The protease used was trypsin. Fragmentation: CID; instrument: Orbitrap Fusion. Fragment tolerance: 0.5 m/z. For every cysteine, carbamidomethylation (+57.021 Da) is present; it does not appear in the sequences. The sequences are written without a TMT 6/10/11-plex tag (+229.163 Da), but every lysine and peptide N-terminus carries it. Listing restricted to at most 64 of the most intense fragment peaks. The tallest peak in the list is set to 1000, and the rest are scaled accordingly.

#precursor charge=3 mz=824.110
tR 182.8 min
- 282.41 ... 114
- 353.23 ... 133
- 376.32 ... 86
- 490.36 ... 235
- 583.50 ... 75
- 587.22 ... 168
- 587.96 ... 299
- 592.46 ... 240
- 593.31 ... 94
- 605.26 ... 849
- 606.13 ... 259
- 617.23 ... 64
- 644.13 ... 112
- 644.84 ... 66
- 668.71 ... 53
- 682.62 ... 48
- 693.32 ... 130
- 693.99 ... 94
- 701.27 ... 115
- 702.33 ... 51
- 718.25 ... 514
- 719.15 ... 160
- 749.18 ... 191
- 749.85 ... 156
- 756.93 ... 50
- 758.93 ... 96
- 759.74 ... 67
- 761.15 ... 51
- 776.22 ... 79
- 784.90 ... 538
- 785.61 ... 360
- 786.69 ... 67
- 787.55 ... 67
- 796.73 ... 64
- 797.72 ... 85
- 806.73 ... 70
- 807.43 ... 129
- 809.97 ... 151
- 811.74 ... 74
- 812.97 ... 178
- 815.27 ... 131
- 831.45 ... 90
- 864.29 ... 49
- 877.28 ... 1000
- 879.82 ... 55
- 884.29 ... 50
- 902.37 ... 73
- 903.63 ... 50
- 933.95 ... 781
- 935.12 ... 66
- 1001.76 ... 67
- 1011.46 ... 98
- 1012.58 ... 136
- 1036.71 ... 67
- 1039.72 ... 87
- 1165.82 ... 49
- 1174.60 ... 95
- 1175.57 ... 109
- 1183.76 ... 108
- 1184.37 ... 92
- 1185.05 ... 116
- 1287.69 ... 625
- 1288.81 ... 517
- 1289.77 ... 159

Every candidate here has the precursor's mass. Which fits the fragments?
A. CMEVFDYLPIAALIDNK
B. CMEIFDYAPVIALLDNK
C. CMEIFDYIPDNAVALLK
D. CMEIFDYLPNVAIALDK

A, CMEVFDYLPIAALIDNK.

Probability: 99%
Assignments: 376.32 [y1]; 490.36 [y2]; 583.50 [y9-H2O++]; 587.22 [y3-H2O]; 587.96 [b7++]; 592.46 [y9++]; 605.26 [y3]; 606.13 [y3 isotope]; 644.13 [b8++]; 693.32 [b9++]; 718.25 [y4]; 719.15 [y4 isotope]; 749.85 [b10++]; 784.90 [b11++]; 831.45 [y5]; 877.28 [b13++]; 933.95 [b14++]; 1011.46 [b6]; 1174.60 [b7]; 1183.76 [y9]; 1287.69 [b8]; 1288.81 [b8 isotope]